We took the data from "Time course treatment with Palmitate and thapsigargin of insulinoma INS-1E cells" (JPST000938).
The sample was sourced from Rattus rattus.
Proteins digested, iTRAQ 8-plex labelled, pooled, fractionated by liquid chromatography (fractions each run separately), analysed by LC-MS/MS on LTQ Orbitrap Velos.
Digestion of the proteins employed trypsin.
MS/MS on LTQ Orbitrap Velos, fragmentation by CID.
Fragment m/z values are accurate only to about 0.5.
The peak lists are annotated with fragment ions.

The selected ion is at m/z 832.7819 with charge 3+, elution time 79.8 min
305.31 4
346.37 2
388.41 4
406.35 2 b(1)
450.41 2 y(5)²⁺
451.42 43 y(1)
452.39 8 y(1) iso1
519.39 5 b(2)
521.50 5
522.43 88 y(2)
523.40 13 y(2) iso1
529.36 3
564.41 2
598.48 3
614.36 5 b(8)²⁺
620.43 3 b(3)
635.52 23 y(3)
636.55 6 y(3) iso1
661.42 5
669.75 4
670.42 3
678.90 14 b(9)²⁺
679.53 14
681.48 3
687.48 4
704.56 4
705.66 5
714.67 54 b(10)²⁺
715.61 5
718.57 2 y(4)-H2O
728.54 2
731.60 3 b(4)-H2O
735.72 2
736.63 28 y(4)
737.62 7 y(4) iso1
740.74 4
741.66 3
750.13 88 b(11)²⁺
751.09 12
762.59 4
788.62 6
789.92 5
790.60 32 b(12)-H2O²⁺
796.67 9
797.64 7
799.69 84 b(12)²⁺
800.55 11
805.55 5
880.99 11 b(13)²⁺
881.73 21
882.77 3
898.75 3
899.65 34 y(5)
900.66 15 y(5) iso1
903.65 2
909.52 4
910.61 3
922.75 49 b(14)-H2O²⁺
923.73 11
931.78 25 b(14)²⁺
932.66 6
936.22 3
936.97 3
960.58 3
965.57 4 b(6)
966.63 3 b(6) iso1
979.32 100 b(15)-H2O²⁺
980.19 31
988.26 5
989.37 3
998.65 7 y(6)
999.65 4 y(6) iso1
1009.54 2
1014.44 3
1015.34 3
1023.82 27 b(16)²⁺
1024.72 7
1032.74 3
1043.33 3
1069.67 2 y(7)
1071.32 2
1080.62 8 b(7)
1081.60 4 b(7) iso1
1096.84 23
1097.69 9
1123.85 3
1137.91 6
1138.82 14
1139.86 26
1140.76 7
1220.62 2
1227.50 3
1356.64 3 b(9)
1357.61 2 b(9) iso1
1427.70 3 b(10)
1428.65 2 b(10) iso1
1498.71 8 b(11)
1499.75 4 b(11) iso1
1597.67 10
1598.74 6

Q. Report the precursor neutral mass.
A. Computed: 2495.324 Da. Method: (m/z − 1.00728) × 3.

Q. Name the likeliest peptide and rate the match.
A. [+304.2054]-TLTESEDFEAAVYTLAK[+304.2054]
Estimated probability: 0.99

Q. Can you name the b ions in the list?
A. b1, b2, b3, b6, b7, b8, b9, b10, b11, b12, b13, b14 and b16.